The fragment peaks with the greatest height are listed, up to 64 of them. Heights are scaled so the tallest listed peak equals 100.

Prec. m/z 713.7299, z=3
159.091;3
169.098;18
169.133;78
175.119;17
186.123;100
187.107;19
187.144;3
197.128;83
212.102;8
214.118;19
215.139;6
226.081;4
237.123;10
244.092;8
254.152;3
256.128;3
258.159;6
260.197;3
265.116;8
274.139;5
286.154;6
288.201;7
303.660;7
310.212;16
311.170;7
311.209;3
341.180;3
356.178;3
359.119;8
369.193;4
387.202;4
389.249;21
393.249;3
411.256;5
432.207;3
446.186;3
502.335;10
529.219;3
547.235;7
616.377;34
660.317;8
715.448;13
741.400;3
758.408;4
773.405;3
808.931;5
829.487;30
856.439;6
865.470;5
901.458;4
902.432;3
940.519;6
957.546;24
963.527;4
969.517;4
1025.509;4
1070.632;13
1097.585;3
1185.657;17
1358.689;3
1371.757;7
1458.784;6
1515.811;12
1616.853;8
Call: NVPVITGSK[Carboxymethyl]DLQNVNITLR (leaning)
Fragment matches:
int(VP-CO) 169.133
y1+ 175.119
a2+ 186.123
int(IT-CO) 187.144
int(VP) 197.128
b2+ 214.118
int(IT) 215.139
int(SK[Carboxymethyl]-H2O) 256.128
int(SK[Carboxymethyl]) 274.139
y2+ 288.201
int(PVI) 310.212
b3+ 311.170
y3+ 389.249
int(PVIT) 411.256
int(TGSK[Carboxymethyl]) 432.207
int(GSK[Carboxymethyl]D) 446.186
y4+ 502.335
y5+ 616.377
y6+ 715.448
y13++ 758.408
y14++ 808.931
y7+ 829.487
y15++ 865.470
y8-NH3+ 940.519
y8+ 957.546
y17++ 963.527
y9+ 1070.632
y10+ 1185.657
y11+ 1371.757
y12+ 1458.784
y13+ 1515.811
y14+ 1616.853

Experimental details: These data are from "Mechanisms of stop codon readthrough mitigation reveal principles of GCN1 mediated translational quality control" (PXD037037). Species listed for the study: Caenorhabditis elegans and Homo sapiens. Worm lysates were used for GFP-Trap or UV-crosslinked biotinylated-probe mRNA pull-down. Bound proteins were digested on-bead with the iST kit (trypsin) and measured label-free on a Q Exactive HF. Enzymatic digestion was performed using trypsin. Acquisition: HCD on Q Exactive HF.